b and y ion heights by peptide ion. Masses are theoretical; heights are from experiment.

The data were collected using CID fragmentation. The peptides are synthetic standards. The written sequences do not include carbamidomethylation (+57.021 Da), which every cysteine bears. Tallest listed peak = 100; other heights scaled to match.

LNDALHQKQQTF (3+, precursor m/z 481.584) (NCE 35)
-----
(166.086, 6) [y1]
(228.134, 13) [b2]
(267.134, 2) [y2]
(326.177, 1) [y5^2]
(332.674, 1) [b6^2]
(343.161, 4) [b3]
(390.206, 1) [y6^2]
(395.193, 1) [y3]
(414.198, 2) [b4]
(458.735, 8) [y7^2]
(460.751, 4) [b8^2]
(515.277, 18) [y8^2]
(523.251, 1) [y4]
(524.780, 1) [b9^2]
(527.282, 1) [b5]
(550.796, 11) [y9^2]
(588.810, 3) [b10^2]
(608.309, 79) [y10^2]
(639.333, 18) [b11^2]
(651.346, 2) [y5]
(664.341, 1) [b6]
(665.331, 100) [y11^2]
(779.405, 2) [y6]
(792.400, 1) [b7]
(916.464, 1) [y7]
(920.495, 1) [b8]
(1029.548, 1) [y8]
(1048.553, 1) [b9]
(1100.585, 1) [y9]
(1176.612, 1) [b10]
-----

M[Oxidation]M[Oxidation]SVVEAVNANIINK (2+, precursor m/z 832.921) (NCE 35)
-----
(261.156, 9) [y2]
(295.078, 14) [b2]
(374.240, 21) [y3]
(382.110, 5) [b3]
(443.261, 3) [y8^2]
(478.780, 1) [y9^2]
(481.179, 19) [b4]
(487.324, 12) [y4]
(543.301, 5) [y10^2]
(580.247, 27) [b5]
(601.367, 27) [y5]
(642.370, 28) [y12^2]
(672.404, 20) [y6]
(709.290, 17) [b6]
(759.403, 11) [y14^2]
(780.327, 20) [b7]
(786.447, 82) [y7]
(879.395, 30) [b8]
(885.515, 43) [y8]
(956.552, 52) [y9]
(993.438, 11) [b9]
(1064.475, 19) [b10]
(1085.595, 78) [y10]
(1178.518, 11) [b11]
(1184.663, 100) [y11]
(1283.732, 15) [y12]
(1291.602, 20) [b12]
(1370.764, 23) [y13]
(1404.686, 21) [b13]
(1517.799, 5) [y14]
(1518.729, 8) [b14]
-----

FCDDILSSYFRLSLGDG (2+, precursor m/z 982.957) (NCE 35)
-----
(308.106, 4) [b2]
(361.172, 8) [y4]
(423.133, 6) [b3]
(448.204, 9) [y5]
(514.264, 1) [y9^2]
(538.160, 15) [b4]
(561.288, 8) [y6]
(601.296, 2) [y11^2]
(651.244, 21) [b5]
(657.838, 3) [y12^2]
(702.816, 5) [b11^2]
(714.380, 3) [y13^2]
(717.389, 38) [y7]
(759.358, 8) [b12^2]
(764.328, 27) [b6]
(771.894, 4) [y14^2]
(802.874, 13) [b13^2]
(851.360, 16) [b7]
(859.416, 36) [b14^2]
(864.457, 43) [y8]
(887.927, 11) [b15^2]
(909.422, 8) [y16^2]
(938.392, 15) [b8]
(1027.521, 32) [y9]
(1101.456, 10) [b9]
(1114.553, 42) [y10]
(1201.585, 100) [y11]
(1248.524, 9) [b10]
(1314.669, 62) [y12]
(1404.625, 27) [b11]
(1427.753, 10) [y13]
(1517.709, 34) [b12]
(1542.780, 5) [y14]
(1604.741, 26) [b13]
(1657.807, 10) [y15]
(1717.825, 1) [b14]
(1774.847, 1) [b15]
(1817.837, 1) [y16]
-----

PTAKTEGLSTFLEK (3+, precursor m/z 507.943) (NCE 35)
-----
(147.113, 1) [y1]
(195.123, 1) [y3^2]
(199.108, 6) [b2]
(250.147, 1) [b5^2]
(268.658, 2) [y4^2]
(270.145, 3) [b3]
(276.155, 3) [y2]
(314.669, 7) [b6^2]
(319.181, 1) [y5^2]
(343.179, 2) [b7^2]
(362.697, 5) [y6^2]
(389.239, 8) [y3]
(398.240, 6) [b4]
(399.721, 13) [b8^2]
(419.239, 6) [y7^2]
(443.237, 4) [b9^2]
(447.750, 1) [y8^2]
(493.761, 11) [b10^2]
(499.287, 12) [b5]
(536.308, 18) [y4]
(562.795, 1) [y10^2]
(567.295, 3) [b11^2]
(623.838, 2) [b12^2]
(626.843, 7) [y11^2]
(628.330, 6) [b6]
(637.356, 48) [y5]
(662.361, 77) [y12^2]
(685.352, 7) [b7]
(688.359, 7) [b13^2]
(712.885, 100) [y13^2]
(724.388, 53) [y6]
(798.436, 10) [b8]
(837.472, 5) [y7]
(885.468, 2) [b9]
(894.493, 14) [y8]
(986.515, 1) [b10]
(1023.536, 3) [y9]
(1124.583, 5) [y10]
(1133.584, 1) [b11]
(1252.678, 1) [y11]
-----

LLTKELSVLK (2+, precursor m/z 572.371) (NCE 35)
-----
(227.175, 15) [b2]
(260.197, 10) [y2]
(280.194, 1) [y5^2]
(293.184, 1) [b5^2]
(328.223, 7) [b3]
(349.726, 1) [b6^2]
(359.265, 5) [y3]
(393.242, 1) [b7^2]
(408.763, 9) [y7^2]
(442.776, 2) [b8^2]
(446.297, 17) [y4]
(456.318, 3) [b4]
(459.287, 97) [y8^2]
(499.318, 1) [b9^2]
(515.829, 49) [y9^2]
(559.381, 24) [y5]
(585.361, 7) [b5]
(688.424, 72) [y6]
(698.445, 11) [b6]
(785.477, 6) [b7]
(816.519, 36) [y7]
(884.545, 25) [b8]
(917.567, 100) [y8]
(997.629, 22) [b9]
(1030.651, 3) [y9]
-----

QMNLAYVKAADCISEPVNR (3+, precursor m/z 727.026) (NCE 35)
-----
(243.145, 5) [y4^2]
(260.106, 5) [b2]
(289.162, 3) [y2]
(351.182, 2) [y6^2]
(374.149, 4) [b3]
(388.230, 2) [y3]
(407.725, 2) [y7^2]
(485.283, 88) [y4]
(487.233, 12) [b4]
(487.740, 12) [y8^2]
(510.271, 1) [b9^2]
(545.253, 4) [y9^2]
(545.789, 4) [b10^2]
(558.270, 6) [b5]
(580.772, 2) [y10^2]
(603.303, 18) [b11^2]
(614.326, 24) [y5]
(616.290, 4) [y11^2]
(680.338, 20) [y12^2]
(683.318, 7) [b12^2]
(701.358, 100) [y6]
(721.334, 83) [b6]
(729.872, 1) [y13^2]
(739.860, 3) [b13^2]
(783.376, 2) [b14^2]
(811.404, 69) [y14^2]
(814.442, 19) [y7]
(820.402, 7) [b7]
(846.922, 66) [y15^2]
(847.897, 34) [b15^2]
(896.424, 1) [b16^2]
(903.464, 18) [y16^2]
(945.958, 1) [b17^2]
(948.497, 1) [b8]
(974.472, 48) [y8]
(1002.979, 3) [b18^2]
(1019.534, 1) [b9]
(1026.006, 3) [y18^2]
(1089.499, 12) [y9]
(1090.571, 7) [b10]
(1160.536, 3) [y10]
(1205.598, 2) [b11]
(1231.574, 4) [y11]
(1365.629, 1) [b12]
-----

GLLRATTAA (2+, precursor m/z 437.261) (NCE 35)
-----
(161.092, 11) [y2]
(171.113, 4) [b2]
(256.171, 1) [b5^2]
(262.140, 15) [y3]
(284.197, 3) [b3]
(306.695, 1) [b6^2]
(352.208, 5) [y7^2]
(357.219, 4) [b7^2]
(363.187, 4) [y4]
(392.737, 100) [b8^2]
(434.225, 1) [y5]
(440.298, 1) [b4]
(511.335, 7) [b5]
(590.326, 8) [y6]
(612.383, 36) [b6]
(703.410, 15) [y7]
(713.430, 33) [b7]
(784.468, 21) [b8]
-----

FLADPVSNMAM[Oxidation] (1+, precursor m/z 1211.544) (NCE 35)
-----
(368.131, 2) [y3]
(447.224, 5) [b4]
(482.174, 6) [y4]
(544.277, 2) [b5]
(569.206, 16) [y5]
(643.345, 21) [b6]
(730.377, 18) [b7]
(765.327, 77) [y7]
(844.420, 18) [b8]
(880.354, 28) [y8]
(951.391, 14) [y9]
(975.460, 57) [b9]
(1046.498, 100) [b10]
(1064.475, 15) [y10]
-----